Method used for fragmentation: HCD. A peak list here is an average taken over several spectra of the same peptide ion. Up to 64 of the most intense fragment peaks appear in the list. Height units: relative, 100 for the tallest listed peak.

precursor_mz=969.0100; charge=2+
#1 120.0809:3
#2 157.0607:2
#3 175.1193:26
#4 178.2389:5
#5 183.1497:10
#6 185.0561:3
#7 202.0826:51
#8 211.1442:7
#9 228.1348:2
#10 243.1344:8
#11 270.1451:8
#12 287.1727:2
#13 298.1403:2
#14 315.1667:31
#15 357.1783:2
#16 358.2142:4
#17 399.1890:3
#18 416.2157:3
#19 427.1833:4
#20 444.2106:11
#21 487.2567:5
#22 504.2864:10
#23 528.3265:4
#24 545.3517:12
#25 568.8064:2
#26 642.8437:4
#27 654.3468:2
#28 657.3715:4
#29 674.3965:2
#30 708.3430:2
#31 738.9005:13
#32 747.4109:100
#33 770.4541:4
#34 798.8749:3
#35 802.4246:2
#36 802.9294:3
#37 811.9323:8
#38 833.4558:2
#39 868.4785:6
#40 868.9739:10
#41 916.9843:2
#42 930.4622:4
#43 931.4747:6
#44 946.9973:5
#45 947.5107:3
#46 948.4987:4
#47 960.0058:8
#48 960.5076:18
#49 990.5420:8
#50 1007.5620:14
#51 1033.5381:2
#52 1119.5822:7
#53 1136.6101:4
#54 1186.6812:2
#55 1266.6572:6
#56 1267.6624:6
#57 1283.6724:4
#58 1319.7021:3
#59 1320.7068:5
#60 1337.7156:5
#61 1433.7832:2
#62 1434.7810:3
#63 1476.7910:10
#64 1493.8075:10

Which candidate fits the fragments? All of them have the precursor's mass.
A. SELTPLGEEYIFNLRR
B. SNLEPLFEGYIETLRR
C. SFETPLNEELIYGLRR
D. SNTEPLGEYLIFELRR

The peptide is SNLEPLFEGYIETLRR (B).

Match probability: 99%
Matched peaks: y1 +R 175.12, y4 +TLR 545.35, y5 +E 674.40, y8 +GYI 1007.56, y8^2+ 504.29, y9 +E 1136.61, y9^2+ 568.81, y10 +F 1283.67, y12 +PL 1493.81, y12^2+ 747.41, y13^2+ +E 811.93, y14^2+ +L 868.48, b2 +SN 202.08, b3 +L 315.17, b4 +E 444.21, b6 +PL 654.35, b8 +FE 930.46, y4-NH3 528.33, y5-NH3 657.37, y6-NH3 770.45, y8-NH3 990.54, y9-NH3 1119.58, y10-NH3 1266.66, y12-NH3 1476.79, y12-NH3^2+ 738.90, y13-H2O^2+ 802.93, y15-NH3^2+ 916.98, b2-NH3 185.06, b3-NH3 298.14, b4-NH3 427.18, a3 287.17, a4 416.22, prec-H2O^2+ 960.01, prec-NH3^2+ 960.51, int(PL-CO) 183.15, int(PL) 211.14, int(NL) 228.13, int(LE) 243.13, int(NLE) 357.18, int(PLF) 358.21, int(EPLF) 487.26, immonium F 120.08, y14^2+ 13C 868.97, y10-NH3 13C 1267.66